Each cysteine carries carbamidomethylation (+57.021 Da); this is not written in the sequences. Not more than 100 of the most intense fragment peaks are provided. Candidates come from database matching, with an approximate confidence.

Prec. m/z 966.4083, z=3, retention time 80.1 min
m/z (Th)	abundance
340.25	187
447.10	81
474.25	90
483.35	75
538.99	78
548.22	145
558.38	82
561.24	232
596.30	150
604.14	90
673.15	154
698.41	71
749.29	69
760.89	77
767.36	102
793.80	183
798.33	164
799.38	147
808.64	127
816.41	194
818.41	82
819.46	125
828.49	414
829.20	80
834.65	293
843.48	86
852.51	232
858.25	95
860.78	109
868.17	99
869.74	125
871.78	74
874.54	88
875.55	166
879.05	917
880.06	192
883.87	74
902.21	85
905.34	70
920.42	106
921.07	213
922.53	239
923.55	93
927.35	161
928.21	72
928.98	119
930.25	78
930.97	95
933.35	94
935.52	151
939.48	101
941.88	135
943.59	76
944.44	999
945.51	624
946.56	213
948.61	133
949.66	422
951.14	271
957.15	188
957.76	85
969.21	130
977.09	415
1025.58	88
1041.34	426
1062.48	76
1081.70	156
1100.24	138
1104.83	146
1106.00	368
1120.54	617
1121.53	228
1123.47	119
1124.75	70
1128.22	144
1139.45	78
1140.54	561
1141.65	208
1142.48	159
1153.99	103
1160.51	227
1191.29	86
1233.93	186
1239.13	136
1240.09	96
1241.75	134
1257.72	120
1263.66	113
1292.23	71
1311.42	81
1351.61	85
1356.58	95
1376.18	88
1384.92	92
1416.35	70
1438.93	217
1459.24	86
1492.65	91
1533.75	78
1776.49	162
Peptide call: EDGQWAEQPVTGCSCAPGFEAAEGNTK with an M+1 precursor
Reliability: 45%
Not ruled out: EDGQWAEQ(+0.98)PVTGCSCAPGFEAAEGNTK [40%]
The extra dalton could be deamidation or an isotope peak.
Source protein: Ephrin type-B receptor 4 (EPHB4, P54760); Protein positions: 241-267; Measured neutral mass: 2896.203 Da (M+1 peak)
Annotated peaks for the first candidate:
* 548.22 = y5
* 596.30 = y12++
* 798.33 = b7-H2O
* 816.41 = b7
* 819.46 = y8
* 828.49 = y16++
* 879.05 = y17++
* 927.35 = b8-NH3
* 928.21 = b8-NH3 isotope
* 944.44 = b8
* 945.51 = b8 isotope
* 957.15 = b18-H2O++
* 977.09 = y19++
* 1041.34 = y20++ or b9
* 1120.54 = y11
* 1121.53 = y11 isotope
* 1123.47 = b10-NH3
* 1139.45 = b21++
* 1140.54 = b10
* 1141.65 = b10 isotope
* 1351.61 = y13

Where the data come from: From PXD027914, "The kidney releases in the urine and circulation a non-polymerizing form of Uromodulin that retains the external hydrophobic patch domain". The origin of the sample is Homo sapiens. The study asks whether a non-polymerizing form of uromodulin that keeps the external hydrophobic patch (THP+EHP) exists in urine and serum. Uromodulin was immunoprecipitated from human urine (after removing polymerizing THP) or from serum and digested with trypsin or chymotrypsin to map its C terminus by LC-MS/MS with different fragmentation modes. The sample: method: Orbitrap Fusion Lumos, trypsin digest, CID. Proteolysis: trypsin. The fragmentation method was CID. MS2 resolution: low (0.5 m/z tolerance).